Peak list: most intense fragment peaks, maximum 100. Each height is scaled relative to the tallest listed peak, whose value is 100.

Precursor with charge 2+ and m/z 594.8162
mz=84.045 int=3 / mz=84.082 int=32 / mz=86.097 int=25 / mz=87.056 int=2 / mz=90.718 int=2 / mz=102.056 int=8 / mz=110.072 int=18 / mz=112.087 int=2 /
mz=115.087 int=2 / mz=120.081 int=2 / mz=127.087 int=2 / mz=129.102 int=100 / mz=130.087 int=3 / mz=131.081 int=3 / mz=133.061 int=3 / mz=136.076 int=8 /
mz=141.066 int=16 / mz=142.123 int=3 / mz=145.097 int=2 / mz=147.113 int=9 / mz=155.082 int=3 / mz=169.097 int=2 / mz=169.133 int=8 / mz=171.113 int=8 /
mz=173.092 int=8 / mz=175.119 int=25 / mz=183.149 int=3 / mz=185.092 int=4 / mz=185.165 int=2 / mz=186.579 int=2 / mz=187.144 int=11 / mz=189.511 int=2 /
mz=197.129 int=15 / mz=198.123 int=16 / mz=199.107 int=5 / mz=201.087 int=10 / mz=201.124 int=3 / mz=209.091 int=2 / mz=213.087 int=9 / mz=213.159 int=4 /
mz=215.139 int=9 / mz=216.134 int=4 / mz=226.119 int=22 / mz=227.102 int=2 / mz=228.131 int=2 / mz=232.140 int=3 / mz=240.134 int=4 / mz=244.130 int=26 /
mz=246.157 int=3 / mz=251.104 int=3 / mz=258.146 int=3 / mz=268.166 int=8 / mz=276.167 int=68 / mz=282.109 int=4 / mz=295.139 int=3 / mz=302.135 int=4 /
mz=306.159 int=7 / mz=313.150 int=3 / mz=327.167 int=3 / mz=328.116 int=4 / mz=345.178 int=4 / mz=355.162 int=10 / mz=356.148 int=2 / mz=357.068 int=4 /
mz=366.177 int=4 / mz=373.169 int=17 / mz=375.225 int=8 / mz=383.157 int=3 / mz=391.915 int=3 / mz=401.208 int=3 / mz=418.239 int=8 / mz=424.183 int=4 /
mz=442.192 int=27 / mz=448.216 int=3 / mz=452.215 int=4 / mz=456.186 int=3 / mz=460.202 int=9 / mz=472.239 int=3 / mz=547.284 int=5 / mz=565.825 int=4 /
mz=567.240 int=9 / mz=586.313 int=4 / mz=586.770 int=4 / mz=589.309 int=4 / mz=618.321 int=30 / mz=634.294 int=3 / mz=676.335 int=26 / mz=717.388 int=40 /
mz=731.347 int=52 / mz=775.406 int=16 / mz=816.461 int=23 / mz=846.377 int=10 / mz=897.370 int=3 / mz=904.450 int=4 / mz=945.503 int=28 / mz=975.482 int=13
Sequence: N(deam)KEVVAEATAR [98%]
Elemental formula: C49H85N15O19; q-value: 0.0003; Protein: Tetratricopeptide repeat protein (MXAN_4208, Q1D4P0); Precursor neutral mass: 1187.618 Da
Annotated peaks: 84.05 imm E-18 | 84.08 imm K-17 | 102.06 imm E | 112.09 imm R-17 | 175.12 y1 | 216.13 a2 | 226.12 b2-18 | 227.10 b2-17 | 244.13 b2 | 246.16 y2 | 302.14 EAT internal | 345.18 a3 | 355.16 b3-18 | 356.15 b3-17 | 373.17 b3 | 418.24 y4 | 472.24 b4 | 547.28 y5 | 618.32 y6 | 717.39 y7 | 816.46 y8 | 945.50 y9

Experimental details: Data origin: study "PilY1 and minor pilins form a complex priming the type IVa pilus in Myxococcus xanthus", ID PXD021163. The origin of the sample is Myxococcus xanthus DK 1622. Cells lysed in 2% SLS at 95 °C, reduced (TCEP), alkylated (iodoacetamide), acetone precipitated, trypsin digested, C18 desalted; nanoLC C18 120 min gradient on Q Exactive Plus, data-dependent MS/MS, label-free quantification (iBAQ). Conditions of this sample: strain: DK1622 derivative. The digest was prepared with trypsin.